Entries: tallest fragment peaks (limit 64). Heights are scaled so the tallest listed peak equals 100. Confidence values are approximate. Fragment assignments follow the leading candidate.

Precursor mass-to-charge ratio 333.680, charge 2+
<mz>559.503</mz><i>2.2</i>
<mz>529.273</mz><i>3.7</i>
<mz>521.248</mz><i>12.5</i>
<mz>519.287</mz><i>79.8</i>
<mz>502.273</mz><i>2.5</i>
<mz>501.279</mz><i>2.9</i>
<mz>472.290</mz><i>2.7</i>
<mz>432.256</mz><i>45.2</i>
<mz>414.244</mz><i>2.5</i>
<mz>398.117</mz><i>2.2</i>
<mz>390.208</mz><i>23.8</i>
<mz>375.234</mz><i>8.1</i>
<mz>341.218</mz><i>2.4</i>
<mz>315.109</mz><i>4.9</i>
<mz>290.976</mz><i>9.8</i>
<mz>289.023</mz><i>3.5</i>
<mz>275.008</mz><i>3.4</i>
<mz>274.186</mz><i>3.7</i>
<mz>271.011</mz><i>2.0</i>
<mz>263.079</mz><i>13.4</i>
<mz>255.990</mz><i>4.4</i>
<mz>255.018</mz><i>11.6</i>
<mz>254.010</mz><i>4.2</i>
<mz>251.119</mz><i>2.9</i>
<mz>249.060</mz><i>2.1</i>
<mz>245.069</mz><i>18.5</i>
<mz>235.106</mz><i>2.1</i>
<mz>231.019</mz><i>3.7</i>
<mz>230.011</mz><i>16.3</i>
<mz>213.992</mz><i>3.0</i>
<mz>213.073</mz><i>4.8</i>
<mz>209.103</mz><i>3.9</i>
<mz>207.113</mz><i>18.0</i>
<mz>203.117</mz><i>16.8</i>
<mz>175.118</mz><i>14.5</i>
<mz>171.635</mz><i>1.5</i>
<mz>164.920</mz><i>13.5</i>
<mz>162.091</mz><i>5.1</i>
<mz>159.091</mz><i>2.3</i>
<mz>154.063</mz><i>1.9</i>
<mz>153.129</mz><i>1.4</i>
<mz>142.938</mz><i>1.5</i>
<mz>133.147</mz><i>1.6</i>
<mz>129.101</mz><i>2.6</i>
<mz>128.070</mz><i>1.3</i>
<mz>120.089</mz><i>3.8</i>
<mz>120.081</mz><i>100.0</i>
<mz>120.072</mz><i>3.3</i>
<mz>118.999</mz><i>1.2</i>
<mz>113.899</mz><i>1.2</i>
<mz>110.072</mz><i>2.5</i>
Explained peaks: 175.12 -> y1, 274.19 -> y2, 375.23 -> y3, 432.26 -> y4, 519.29 -> y5, 235.11 -> b2, 414.24 -> y4-H2O, 501.28 -> y5-H2O, 207.11 -> a2, 120.08 -> F immonium
Putative peptide: FSGTVR (99%)
PTMs: none; Chemical formula: C29H47N9O9; Calculated monoisotopic mass: 665.3497 Da; Explained intensity: 55%; Bonds covered: 5 of 5; Residues whose order the peaks leave open: none

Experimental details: The sample derives from Homo sapiens. Digestion protease: trypsin. The peptide ions were fragmented by HCD.